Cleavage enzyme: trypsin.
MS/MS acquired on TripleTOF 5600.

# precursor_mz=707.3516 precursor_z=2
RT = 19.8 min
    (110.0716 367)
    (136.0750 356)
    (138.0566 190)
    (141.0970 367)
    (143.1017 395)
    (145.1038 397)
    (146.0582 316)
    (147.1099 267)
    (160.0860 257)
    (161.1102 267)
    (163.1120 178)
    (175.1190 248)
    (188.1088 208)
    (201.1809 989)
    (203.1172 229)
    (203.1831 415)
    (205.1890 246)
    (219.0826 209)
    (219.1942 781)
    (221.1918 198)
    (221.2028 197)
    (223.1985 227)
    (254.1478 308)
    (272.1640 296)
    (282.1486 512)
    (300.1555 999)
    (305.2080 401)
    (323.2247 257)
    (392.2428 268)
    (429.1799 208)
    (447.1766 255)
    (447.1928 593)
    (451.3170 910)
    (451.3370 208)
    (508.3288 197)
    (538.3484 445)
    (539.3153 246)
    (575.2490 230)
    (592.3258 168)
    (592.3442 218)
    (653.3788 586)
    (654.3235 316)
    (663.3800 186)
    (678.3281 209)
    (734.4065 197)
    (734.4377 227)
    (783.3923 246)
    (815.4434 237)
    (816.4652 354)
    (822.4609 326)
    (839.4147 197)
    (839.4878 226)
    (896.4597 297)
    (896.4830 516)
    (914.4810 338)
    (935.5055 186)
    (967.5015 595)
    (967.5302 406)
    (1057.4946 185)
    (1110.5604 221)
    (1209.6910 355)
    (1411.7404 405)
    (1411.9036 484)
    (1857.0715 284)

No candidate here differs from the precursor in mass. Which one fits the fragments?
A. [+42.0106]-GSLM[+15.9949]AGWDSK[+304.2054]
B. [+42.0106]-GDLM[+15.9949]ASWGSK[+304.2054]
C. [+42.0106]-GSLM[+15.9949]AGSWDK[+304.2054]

A. Matched fragment ions of the b and y series: 8 for A, 2 for B and 6 for C.

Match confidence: secure, 99%
Annotated peaks:
a3 272.1640
b3-H2O 282.1486
b3 300.1555
b4-H2O 429.1799
b4 447.1928
y1 451.3170
y2 538.3484
b6 575.2490
y3 653.3788
y5 896.4830
y6 967.5015